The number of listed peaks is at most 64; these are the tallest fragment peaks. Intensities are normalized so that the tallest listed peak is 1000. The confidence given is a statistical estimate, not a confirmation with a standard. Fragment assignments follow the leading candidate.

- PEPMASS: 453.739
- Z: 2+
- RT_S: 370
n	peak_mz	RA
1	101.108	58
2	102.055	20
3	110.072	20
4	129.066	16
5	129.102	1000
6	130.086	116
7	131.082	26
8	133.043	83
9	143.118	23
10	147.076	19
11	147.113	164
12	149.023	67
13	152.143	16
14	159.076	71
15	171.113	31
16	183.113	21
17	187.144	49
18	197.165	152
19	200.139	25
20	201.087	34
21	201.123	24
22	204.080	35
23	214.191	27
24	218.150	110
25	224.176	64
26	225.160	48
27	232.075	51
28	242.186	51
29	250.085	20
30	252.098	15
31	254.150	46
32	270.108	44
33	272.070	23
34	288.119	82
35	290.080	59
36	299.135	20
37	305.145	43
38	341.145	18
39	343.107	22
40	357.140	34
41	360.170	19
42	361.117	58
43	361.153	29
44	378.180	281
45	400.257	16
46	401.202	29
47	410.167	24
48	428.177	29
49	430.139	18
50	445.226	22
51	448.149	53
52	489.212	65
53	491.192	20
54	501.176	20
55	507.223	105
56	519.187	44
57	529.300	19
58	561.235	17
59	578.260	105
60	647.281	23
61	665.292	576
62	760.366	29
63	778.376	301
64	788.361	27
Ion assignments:
129.102 y1-H2O
665.292 y6
778.376 y7
378.180 y3
147.113 y1
130.086 y1-NH3
218.150 y2
578.260 y5
507.223 y4
133.043 immonium C(cam)
288.119 int SAE
159.076 int SA
489.212 y4-H2O
224.176 b2-H2O
290.080 int EC[Carbamidomethyl]
361.117 int AEC[Carbamidomethyl]
101.108 a1
448.149 int SAEC[Carbamidomethyl]
242.186 b2
232.075 int C[Carbamidomethyl]A
225.160 b2-NH3
270.108 int SAE-H2O
204.080 int C[Carbamidomethyl]A-CO
201.087 int AE
760.366 b7
361.153 y3-NH3
401.202 int LSAE
214.191 a2
131.082 int SA-CO
200.139 y2-H2O
201.123 y2-NH3
647.281 y6-H2O
272.070 int EC[Carbamidomethyl]-H2O
445.226 parent-NH3^2
343.107 int AEC[Carbamidomethyl]-H2O
102.055 immonium E
360.170 y3-H2O
529.300 b5
561.235 y5-NH3
400.257 b4
Rank 1: KLSAEC[Carbamidomethyl]AK, 0.99
PTMs: carbamidomethylation on C6; Elemental formula: C37H67N11O13S; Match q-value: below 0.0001; Protein's organism: Mus musculus; Stretches of unproven order: none

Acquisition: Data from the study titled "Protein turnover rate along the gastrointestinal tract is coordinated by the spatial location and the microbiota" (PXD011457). Derived from Mus musculus. Sample details: fraction: SAX fraction pH 11. enzyme=trypsin. The data were collected using HCD fragmentation.